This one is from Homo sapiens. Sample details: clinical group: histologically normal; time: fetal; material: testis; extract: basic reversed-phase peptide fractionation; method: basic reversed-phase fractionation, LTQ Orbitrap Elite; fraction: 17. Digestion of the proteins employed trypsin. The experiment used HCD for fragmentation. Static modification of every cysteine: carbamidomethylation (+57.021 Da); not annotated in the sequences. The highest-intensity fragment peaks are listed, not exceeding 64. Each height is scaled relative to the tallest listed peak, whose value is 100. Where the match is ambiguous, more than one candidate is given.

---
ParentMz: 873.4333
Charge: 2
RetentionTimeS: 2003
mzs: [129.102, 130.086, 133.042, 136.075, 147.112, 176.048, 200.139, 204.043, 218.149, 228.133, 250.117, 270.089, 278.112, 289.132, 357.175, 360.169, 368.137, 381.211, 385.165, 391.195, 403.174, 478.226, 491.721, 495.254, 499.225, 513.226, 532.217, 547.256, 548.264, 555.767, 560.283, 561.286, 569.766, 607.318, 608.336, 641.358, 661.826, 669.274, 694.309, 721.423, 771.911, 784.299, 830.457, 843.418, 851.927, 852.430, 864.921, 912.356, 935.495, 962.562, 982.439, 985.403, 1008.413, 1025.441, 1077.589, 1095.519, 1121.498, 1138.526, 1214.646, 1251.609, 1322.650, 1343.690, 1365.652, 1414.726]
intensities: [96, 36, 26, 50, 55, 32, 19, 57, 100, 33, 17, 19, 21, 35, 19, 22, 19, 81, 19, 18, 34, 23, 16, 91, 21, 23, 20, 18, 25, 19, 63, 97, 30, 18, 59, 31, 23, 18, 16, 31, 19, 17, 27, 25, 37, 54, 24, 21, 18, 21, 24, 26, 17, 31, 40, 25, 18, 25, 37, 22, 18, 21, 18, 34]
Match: (carb)-CKAEHDQLLLNYAK
Estimated probability: 99%
Mods: carbamylation on the N-terminus; Precursor error: -2.6 ppm; Explained intensity: 66%; Bonds covered: 13 of 13; Source protein: Lamin-B1 (LMNB1, P20700); Residues: 110-123; Residues whose order the peaks leave open: none
Fragment ions: y1-H2O+ at 129.102; y1-NH3+ at 130.086; C(cam) immonium at 133.042; Y immonium at 136.075; y1+ at 147.112; a1+ at 176.048; y2-H2O+ at 200.139; b1+ at 204.043; y2+ at 218.149; internal LN at 228.133; internal NY-CO at 250.117; internal NY at 278.112; internal DQL at 357.175; y3+ at 381.211; b3-H2O+ at 385.165; internal LNY at 391.195; b3+ at 403.174; y4-NH3+ at 478.226; y4+ at 495.254; b8++ at 513.226; b4+ at 532.217; b9++ at 569.766; y5+ at 608.336; b5+ at 669.274; y6+ at 721.423; y13++ at 771.911; b6+ at 784.299; precursor-NH3++ at 864.921; b7+ at 912.356; y8+ at 962.562; b8-NH3+ at 1008.413; b8+ at 1025.441; y9+ at 1077.589; b9-NH3+ at 1121.498; b9+ at 1138.526; y10+ at 1214.646; b10+ at 1251.609; y11+ at 1343.690; b11+ at 1365.652; y12+ at 1414.726